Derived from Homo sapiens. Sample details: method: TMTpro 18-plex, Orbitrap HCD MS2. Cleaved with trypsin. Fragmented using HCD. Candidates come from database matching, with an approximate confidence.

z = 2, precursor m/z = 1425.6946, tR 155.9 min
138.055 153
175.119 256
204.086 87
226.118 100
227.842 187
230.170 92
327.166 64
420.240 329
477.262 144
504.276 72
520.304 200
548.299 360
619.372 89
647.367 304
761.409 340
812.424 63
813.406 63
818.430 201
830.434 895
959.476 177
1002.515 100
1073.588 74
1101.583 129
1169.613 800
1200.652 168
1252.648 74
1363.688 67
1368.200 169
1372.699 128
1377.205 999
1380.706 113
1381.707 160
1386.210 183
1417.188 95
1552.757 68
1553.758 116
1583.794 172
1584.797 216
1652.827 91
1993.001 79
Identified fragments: y1 +R 175.119, y4 +SIE 504.276, y7 +PQT 830.434, y8 +E 959.476, y10 +PI 1169.613, b1 +[TMTpro]-D 420.240, b2 +G 477.262, b3 +A 548.299, b4 +V 647.367, b5 +N 761.409, b6 +G 818.430, b8 +PS 1002.515, b9 +V 1101.583, b10 +V 1200.652, b12 +GD 1372.699, y7-H2O 812.424, y7-NH3 813.406, y11-H3PO4 1252.648, y12-H3PO4 1380.706, y14-H3PO4 1552.757, b14-H3PO4 1583.794, a3 520.304, a4 619.372, a9 1073.588, parent-NH3^2+ 1417.188, int. PQ 226.118, int. PQT 327.166, y12-H3PO4 M+1 1381.707, y14-H3PO4 M+1 1553.758, b14-H3PO4 M+1 1584.797
Sequences that fit:
1. [TMTpro]-DGAVNGPSVVGDQT[Phospho]PIEPQTSIER (0.99)
Modified residues: a TMTpro tag on the N-terminus and phosphorylation on T14 | Chemical formula: C111[13C]7H194N31[15N]2O46P | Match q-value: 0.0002 | Protein's organism: Homo sapiens